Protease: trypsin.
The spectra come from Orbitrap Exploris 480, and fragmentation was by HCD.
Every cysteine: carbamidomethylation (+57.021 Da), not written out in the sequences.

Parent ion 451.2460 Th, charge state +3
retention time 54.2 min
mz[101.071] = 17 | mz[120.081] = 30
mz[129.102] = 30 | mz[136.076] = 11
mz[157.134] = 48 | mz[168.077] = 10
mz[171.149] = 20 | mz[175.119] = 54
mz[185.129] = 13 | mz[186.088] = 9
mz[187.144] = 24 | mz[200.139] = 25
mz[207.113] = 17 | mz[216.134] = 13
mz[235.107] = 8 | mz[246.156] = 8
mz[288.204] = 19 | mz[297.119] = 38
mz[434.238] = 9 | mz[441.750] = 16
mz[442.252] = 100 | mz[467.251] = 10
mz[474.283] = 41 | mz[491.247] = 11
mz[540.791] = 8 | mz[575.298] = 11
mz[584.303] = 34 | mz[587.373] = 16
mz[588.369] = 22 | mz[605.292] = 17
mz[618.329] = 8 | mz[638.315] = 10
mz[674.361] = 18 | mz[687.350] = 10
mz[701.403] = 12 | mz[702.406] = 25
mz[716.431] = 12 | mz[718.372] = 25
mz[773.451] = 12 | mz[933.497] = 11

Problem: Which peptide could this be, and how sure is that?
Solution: ALSFSKLETEAR, 99%

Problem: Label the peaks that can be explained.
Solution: y1 = 175.12, y2 = 246.16, y5 = 605.29, y6 = 718.37, y8 = 933.50, y8^2+ = 467.25, y9^2+ = 540.79, y10^2+ = 584.30, b2 = 185.13, y10-H2O^2+ = 575.30, a2 = 157.13, imm. F = 120.08